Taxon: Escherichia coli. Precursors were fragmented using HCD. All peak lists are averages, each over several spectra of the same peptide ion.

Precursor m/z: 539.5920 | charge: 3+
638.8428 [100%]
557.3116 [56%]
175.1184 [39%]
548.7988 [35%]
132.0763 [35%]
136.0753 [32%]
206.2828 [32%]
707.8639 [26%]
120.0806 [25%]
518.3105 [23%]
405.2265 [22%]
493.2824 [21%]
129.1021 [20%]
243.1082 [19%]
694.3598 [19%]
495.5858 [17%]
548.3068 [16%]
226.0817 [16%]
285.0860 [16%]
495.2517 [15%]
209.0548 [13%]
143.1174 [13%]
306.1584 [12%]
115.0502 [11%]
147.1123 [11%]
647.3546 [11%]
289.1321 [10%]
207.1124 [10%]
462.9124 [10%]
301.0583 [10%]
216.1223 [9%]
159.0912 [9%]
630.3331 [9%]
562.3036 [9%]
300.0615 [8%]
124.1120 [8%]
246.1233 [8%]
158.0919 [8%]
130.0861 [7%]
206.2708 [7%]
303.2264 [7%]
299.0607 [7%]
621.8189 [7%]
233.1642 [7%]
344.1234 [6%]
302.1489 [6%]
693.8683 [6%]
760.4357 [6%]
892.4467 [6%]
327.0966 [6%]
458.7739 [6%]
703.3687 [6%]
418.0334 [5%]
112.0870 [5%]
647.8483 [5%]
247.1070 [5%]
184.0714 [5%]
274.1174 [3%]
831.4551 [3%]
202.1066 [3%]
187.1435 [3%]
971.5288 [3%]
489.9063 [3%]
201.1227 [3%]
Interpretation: NQYQS(+79.97)RLEIVMR (confident, 99%)
Mods: phosphorylation on S5; Intensity explained: 43%; Taxon: Escherichia coli; Order not fixed by the main ion series: N1-Q2, Y3-S5
Fragment matches:
638.8428 [100%] [y10-H3PO4++]
557.3116 [56%] [y9-H3PO4++]
175.1184 [39%] [y1+]
548.7988 [35%] [unknown]
132.0763 [35%] [unknown]
136.0753 [32%] [Imm-Y]
206.2828 [32%] [unknown]
707.8639 [26%] [unknown]
120.0806 [25%] [unknown]
518.3105 [23%] [y4+]
405.2265 [22%] [y3+]
493.2824 [21%] [y8-H3PO4++]
129.1021 [20%] [unknown]
243.1082 [19%] [b2+]
694.3598 [19%] [unknown]
495.5858 [17%] [unknown]
548.3068 [16%] [unknown]
226.0817 [16%] [b2-NH3+]
285.0860 [16%] [unknown]
495.2517 [15%] [unknown]
209.0548 [13%] [unknown]
143.1174 [13%] [unknown]
306.1584 [12%] [y2+]
115.0502 [11%] [unknown]
147.1123 [11%] [unknown]
647.3546 [11%] [y5+]
289.1321 [10%] [y2-NH3+]
207.1124 [10%] [unknown]
462.9124 [10%] [unknown]
301.0583 [10%] [unknown]
216.1223 [9%] [unknown]
159.0912 [9%] [unknown]
630.3331 [9%] [unknown]
562.3036 [9%] [unknown]
300.0615 [8%] [unknown]
124.1120 [8%] [unknown]
246.1233 [8%] [unknown]
158.0919 [8%] [y1-NH3+]
130.0861 [7%] [unknown]
206.2708 [7%] [unknown]
303.2264 [7%] [unknown]
299.0607 [7%] [unknown]
621.8189 [7%] [unknown]
233.1642 [7%] [unknown]
344.1234 [6%] [unknown]
302.1489 [6%] [unknown]
693.8683 [6%] [unknown]
760.4357 [6%] [y6+]
892.4467 [6%] [unknown]
327.0966 [6%] [unknown]
458.7739 [6%] [y7++]
703.3687 [6%] [unknown]
418.0334 [5%] [unknown]
112.0870 [5%] [Imm-R-NH3]
647.8483 [5%] [unknown]
247.1070 [5%] [unknown]
184.0714 [5%] [unknown]
274.1174 [3%] [unknown]
831.4551 [3%] [unknown]
202.1066 [3%] [unknown]
187.1435 [3%] [unknown]
971.5288 [3%] [unknown]
489.9063 [3%] [unknown]
201.1227 [3%] [unknown]